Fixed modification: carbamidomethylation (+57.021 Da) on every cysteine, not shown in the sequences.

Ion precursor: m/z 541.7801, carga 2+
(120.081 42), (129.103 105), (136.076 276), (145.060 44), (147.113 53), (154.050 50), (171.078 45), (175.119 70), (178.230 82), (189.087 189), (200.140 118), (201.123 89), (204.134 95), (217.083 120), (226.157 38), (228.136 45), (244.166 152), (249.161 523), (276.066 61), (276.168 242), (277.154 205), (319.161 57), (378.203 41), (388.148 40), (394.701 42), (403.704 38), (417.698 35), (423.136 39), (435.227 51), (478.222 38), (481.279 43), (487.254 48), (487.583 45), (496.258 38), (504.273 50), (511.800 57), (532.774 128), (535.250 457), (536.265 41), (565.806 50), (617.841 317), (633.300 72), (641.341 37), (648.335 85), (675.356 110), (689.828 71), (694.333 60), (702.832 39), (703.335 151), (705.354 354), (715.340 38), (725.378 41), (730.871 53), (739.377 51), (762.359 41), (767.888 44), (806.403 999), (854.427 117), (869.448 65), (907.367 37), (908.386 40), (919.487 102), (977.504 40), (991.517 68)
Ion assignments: 136.08 immonium Y | 145.06 int(GS) | 175.12 y1 | 189.09 int(DT-CO) | 217.08 int(DT) | 228.14 int(GIG) | 249.16 a2 | 276.17 y2 | 277.15 b2 | 378.20 b3 | 394.70 y8-H2O^2 | 403.70 y8^2 | 435.23 b4 | 478.22 y4 | 532.77 prec-H2O^2 | 535.25 y5 | 648.34 y6 | 705.35 y7 | 806.40 y8 | 919.49 y9
Peptide matches: {"YLTGIGSDTR": "99%"}
Molecular formula: C46H75N13O17
Calculated mass: 1081.5404 Da
Precursor error: +4.9 ppm
Share of listed intensity explained: 58%
From protein: Exostosin-1 (Ext1, P97464)
Position in protein: 271-280
Protein's organism: Mus musculus
Observed mass: 1081.546 Da

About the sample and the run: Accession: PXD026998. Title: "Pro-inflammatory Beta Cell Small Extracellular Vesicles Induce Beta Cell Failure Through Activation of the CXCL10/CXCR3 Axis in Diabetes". organism=Mus musculus. Sample details: strain: MIN6; material: small extracellular vesicles from beta cells. Digest: trypsin. Fragmentation by HCD; spectra measured on Orbitrap Fusion Lumos.